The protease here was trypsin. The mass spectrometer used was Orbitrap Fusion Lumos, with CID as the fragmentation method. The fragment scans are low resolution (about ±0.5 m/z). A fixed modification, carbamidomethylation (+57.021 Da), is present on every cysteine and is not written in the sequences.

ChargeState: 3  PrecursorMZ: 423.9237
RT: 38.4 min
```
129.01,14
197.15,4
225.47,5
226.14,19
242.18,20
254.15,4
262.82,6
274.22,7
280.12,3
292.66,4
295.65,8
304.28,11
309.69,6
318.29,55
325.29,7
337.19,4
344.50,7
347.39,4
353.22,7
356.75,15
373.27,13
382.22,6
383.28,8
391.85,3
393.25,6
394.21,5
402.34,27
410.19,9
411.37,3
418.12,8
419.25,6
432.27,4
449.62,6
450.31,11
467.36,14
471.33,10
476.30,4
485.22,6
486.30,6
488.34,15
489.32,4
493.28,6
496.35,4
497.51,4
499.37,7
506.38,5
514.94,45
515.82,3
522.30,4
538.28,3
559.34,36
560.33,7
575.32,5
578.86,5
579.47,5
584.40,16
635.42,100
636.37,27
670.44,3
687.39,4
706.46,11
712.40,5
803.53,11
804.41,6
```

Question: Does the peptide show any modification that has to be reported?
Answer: No, nothing to report.

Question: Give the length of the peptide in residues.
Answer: 11 residues in total.

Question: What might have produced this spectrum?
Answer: LKPQPAFDIIK
Estimated probability: 99%

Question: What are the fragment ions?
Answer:
  242.18 b2+
  318.29 y5++ or b6++
  373.27 y3+
  391.85 b7++
  402.34 y7++
  450.31 b4-NH3+
  467.36 b4+
  471.33 y4-NH3+
  488.34 y4+
  489.32 y4+ isotope
  514.94 y9++
  578.86 y10++
  635.42 y5+ or b6+
  706.46 y6+
  803.53 y7+
  804.41 y7+ isotope